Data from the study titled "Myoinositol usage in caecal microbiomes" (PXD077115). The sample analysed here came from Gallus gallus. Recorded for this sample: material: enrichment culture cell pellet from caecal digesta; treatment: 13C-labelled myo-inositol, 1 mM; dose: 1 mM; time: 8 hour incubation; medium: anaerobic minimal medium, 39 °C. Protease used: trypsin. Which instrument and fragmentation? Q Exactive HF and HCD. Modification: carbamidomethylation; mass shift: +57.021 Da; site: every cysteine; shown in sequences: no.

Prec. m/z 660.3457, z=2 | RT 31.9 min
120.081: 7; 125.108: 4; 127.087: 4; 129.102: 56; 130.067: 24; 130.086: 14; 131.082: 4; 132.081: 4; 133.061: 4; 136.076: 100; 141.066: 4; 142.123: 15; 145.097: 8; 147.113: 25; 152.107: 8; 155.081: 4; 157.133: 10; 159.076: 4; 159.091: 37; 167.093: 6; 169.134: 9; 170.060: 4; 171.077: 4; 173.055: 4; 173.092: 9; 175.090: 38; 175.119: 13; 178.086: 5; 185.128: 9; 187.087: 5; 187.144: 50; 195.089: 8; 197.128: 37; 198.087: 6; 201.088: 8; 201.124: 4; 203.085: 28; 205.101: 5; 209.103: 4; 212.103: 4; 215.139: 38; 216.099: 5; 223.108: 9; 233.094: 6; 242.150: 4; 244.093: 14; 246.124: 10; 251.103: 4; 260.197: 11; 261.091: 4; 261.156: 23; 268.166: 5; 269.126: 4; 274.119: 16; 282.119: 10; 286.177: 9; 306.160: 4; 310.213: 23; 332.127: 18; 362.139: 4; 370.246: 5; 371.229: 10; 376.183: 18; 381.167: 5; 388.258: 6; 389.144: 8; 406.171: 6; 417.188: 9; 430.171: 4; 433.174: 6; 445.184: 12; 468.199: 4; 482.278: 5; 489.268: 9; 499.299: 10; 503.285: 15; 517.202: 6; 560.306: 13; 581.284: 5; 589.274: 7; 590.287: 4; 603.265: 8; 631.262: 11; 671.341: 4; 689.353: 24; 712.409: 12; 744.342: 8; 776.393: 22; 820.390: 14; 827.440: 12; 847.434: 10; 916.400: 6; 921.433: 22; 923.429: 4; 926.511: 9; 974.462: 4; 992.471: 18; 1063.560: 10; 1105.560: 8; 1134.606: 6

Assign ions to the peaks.
129.102: y1-H2O | 130.086: y1-NH3 | 147.113: y1 | 187.144: a2 | 197.128: b2-H2O | 215.139: b2 | 261.156: y3 | 268.166: internal-TLA-H2O | 286.177: internal-TLA | 310.213: b3-H2O | 332.127: internal-MEA | 362.139: internal-TME | 376.183: y4 | 433.174: internal-ATME | 489.268: y5 | 560.306: y6 | 671.341: y7-H2O | 689.353: y7 | 820.390: y8 | 921.433: y9 | 926.511: b9-H2O | 974.462: y10-H2O | 992.471: y10 | 1105.560: y11

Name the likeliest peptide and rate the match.
#1 LTLATMEAIDGGK, probability 99%